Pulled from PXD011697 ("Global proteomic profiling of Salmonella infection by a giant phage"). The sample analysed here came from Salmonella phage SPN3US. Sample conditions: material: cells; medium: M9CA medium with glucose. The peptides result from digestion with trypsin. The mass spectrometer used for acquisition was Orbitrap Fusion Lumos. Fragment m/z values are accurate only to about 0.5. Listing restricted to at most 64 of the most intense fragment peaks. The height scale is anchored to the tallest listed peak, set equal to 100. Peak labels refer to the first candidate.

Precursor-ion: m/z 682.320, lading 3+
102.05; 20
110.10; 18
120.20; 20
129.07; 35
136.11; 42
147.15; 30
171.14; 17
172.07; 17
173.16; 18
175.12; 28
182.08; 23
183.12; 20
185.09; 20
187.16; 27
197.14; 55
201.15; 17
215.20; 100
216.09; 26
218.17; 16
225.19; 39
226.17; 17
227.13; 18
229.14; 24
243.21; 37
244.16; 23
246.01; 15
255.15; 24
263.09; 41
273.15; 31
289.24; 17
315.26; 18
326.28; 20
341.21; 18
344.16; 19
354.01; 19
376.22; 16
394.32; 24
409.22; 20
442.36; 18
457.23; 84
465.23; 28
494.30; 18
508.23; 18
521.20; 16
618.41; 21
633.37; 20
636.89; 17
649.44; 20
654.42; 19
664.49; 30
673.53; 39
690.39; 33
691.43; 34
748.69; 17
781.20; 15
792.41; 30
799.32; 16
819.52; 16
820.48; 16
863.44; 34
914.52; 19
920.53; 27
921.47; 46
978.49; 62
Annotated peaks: 175.12 is y1; 457.23 is y4; 229.14 is y4²⁺; 792.41 is y7; 863.44 is y8; 978.49 is y9; 263.09 is b2; 376.22 is b3; 442.36 is b8²⁺; 618.41 is b12-H2O²⁺; 110.10 is imm H; 136.11 is imm Y
Suggested sequence: DM(+15.99)IAVAHEIADAGYDPQGR (90%)
Molecular formula: C86H133N25O31S | Matched intensity: 25% | Bonds covered: 8 of 18 | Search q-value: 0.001 | Precursor neutral mass: 2043.938 Da | Residues whose order the peaks leave open: D1-M2, A4-E8, I9-A10, G13-D15, P16-G18